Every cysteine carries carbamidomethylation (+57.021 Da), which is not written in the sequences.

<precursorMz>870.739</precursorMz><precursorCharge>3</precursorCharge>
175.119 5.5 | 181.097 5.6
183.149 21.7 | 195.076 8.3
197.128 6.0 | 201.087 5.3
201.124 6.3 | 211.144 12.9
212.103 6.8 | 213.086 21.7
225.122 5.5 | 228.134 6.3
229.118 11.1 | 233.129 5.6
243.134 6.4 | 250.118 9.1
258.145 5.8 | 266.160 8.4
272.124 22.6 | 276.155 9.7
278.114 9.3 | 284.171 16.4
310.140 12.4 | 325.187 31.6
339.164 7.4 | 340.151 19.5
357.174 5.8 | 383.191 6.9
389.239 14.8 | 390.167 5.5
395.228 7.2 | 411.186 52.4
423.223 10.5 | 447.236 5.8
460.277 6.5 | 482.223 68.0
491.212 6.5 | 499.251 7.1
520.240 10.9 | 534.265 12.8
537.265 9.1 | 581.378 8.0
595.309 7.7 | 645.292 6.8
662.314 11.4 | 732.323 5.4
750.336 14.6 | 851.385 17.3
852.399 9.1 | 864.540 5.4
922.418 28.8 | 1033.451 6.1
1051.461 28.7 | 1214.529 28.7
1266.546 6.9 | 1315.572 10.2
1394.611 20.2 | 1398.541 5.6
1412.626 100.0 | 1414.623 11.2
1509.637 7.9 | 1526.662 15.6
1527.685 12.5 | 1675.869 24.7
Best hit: AAELNYPDPINPTYEATSESYHK
Posterior probability: 99%
Alternatives: none found
Formula: C116H168N28O41
Monoisotopic mass: 2609.1922 Da
Intensity explained: 71%
Cleavages seen: 14 of 22
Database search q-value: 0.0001
Protein: Proline dehydrogenase (g.11201, A0A1B6GEX6)
Observed mass: 2609.195 Da
Annotation:
mz,ion
284.171,y2 +HK
447.236,y3 +Y
534.265,y4 +S
750.336,y6 +SE
851.385,y7 +T
922.418,y8 +A
1051.461,y9 +E
1214.529,y10 +Y
1315.572,y11 +T
1412.626,y12 +P
1526.662,y13 +N
272.124,b3 +AAE
499.251,b5 +LN
662.314,b6 +Y
266.160,y2-H2O
732.323,y6-H2O
1033.451,y9-H2O
1394.611,y12-H2O
1509.637,y13-NH3
482.223,b5-NH3
645.292,b6-NH3
183.149,internal PI-CO
201.087,internal AE
211.144,internal PI
212.103,internal NP
213.086,internal PD
225.122,internal EL-H2O
228.134,internal LN
243.134,internal EL
250.118,internal NY-CO
278.114,internal NY
310.140,internal PDP
325.187,internal PIN
339.164,internal ELN-H2O
357.174,internal ELN
423.223,internal PDPI
491.212,internal PTYE
520.240,internal ELNY
537.265,internal PDPIN

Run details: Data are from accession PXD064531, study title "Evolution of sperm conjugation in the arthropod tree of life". The digest was prepared with trypsin. The spectra were recorded on Orbitrap Fusion Lumos.